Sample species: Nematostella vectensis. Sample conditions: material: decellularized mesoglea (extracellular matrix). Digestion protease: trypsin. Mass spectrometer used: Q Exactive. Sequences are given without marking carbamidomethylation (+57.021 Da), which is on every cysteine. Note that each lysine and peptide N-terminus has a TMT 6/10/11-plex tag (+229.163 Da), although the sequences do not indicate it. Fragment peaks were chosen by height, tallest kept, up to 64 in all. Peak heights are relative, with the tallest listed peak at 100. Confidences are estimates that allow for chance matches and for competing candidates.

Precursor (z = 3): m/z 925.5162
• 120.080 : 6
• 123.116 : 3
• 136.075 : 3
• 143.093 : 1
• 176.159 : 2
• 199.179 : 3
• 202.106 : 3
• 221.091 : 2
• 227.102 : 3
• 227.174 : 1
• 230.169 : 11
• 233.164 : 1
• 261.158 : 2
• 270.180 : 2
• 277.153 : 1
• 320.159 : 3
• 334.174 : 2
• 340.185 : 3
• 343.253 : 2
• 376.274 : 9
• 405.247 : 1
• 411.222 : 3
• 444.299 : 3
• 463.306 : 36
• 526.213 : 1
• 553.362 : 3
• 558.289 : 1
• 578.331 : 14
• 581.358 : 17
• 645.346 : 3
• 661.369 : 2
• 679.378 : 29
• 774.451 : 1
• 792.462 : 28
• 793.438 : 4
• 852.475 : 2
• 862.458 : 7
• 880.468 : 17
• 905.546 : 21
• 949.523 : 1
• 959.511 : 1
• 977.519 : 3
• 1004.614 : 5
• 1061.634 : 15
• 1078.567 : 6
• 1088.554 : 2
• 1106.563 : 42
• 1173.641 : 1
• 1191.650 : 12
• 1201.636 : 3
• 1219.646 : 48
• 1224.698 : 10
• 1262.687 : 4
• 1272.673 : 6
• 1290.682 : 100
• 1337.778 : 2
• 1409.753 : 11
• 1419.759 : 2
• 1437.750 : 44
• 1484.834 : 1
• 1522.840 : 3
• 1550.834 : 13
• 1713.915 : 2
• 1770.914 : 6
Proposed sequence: LTHPDSPELAFLYGVIITDSK [almost certain]
Modified residues: only the fixed ones; Formula: C123[13C]8H206N26[15N]2O37; Calculated monoisotopic mass: 2773.5308 Da; Explained intensity: 97%; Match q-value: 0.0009; Species: Nematostella vectensis; Measured neutral mass: 2773.527 Da
Marked peaks: 120.080 = imm F | 136.075 = imm Y | 199.179 = internal-II-CO | 221.091 = internal-YG | 227.102 = internal-PE | 227.174 = internal-II | 230.169 = tag ion | 233.164 = internal-FL-CO | 261.158 = internal-FL | 270.180 = internal-GVI | 277.153 = internal-LY | 320.159 = internal-YGV | 334.174 = internal-LYG | 340.185 = internal-PEL | 343.253 = b1 | 376.274 = y1 | 411.222 = internal-PELA | 444.299 = b2 | 463.306 = y2 | 526.213 = internal-PDSPE | 553.362 = a3 | 558.289 = internal-PELAF | 578.331 = y3 | 581.358 = b3 | 661.369 = y4-H2O | 679.378 = y4 | 774.451 = y5-H2O | 792.462 = y5 | 793.438 = b5 | 852.475 = a6 | 862.458 = b6-H2O | 880.468 = b6 | 905.546 = y6 | 949.523 = a7 | 959.511 = b7-H2O | 977.519 = b7 | 1004.614 = y7 | 1061.634 = y8 | 1078.567 = a8 | 1088.554 = b8-H2O | 1106.563 = b8 | 1191.650 = a9 | 1201.636 = b9-H2O | 1219.646 = b9 | 1224.698 = y9 | 1262.687 = a10 | 1272.673 = b10-H2O | 1290.682 = b10 | 1337.778 = y10 | 1409.753 = a11 | 1437.750 = b11 | 1522.840 = a12 | 1550.834 = b12 | 1770.914 = b14